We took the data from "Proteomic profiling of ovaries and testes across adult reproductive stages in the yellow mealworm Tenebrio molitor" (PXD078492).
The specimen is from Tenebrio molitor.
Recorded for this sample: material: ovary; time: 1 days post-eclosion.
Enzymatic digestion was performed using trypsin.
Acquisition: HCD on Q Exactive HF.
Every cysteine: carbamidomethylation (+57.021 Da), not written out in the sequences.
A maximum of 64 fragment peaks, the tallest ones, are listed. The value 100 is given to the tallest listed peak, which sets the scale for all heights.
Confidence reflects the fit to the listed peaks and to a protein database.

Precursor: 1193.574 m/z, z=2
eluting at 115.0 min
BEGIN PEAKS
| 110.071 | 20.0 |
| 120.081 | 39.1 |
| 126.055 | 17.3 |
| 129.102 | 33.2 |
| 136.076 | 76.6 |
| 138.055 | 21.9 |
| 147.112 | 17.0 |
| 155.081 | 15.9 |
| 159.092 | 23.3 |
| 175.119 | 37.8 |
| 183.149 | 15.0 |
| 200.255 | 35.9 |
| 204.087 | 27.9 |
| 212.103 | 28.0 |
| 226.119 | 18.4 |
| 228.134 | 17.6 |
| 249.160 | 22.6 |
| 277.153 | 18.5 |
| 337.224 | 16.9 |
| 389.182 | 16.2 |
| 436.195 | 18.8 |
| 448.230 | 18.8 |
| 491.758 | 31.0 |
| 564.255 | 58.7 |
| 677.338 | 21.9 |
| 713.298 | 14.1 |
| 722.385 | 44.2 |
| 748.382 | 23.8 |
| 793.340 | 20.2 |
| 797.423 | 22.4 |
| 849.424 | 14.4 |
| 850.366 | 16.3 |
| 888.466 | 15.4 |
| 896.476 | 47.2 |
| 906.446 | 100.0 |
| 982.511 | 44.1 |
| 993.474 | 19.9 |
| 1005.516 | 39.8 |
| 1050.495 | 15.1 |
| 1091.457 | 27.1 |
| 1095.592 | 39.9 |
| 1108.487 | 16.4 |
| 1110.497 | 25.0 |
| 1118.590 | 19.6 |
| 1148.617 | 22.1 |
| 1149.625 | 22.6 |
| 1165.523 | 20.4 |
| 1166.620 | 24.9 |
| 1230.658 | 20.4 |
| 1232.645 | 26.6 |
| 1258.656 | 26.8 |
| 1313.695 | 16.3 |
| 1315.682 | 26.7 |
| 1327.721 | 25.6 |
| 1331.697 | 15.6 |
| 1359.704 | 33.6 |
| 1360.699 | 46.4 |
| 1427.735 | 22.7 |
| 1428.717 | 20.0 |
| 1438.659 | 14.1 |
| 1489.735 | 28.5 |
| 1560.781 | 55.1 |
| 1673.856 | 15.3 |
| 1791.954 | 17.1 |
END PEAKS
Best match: YIECFIAEQNLVGTAIGATCR
Confidence: 90%
Modified residues: only the fixed ones
Formula: C103H164N28O33S2
Monoisotopic mass: 2385.1457 Da
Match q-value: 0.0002
Observed mass: 2385.133 Da
Order not shown by the fragments: Y1-I2, E3-F5, G17-A18, T19-C20
Annotated peaks:
906.45,y9
136.08,Imm-Y
564.26,y5
1560.78,y15
1360.70,y13
1005.52,y10
120.08,Imm-F
175.12,y1
1489.74,y14
1232.65,y12
748.38,y7
249.16,a2
677.34,y6
1118.59,y11
436.20,y3
277.15,b2
1673.86,y16
849.42,y8
713.30,b5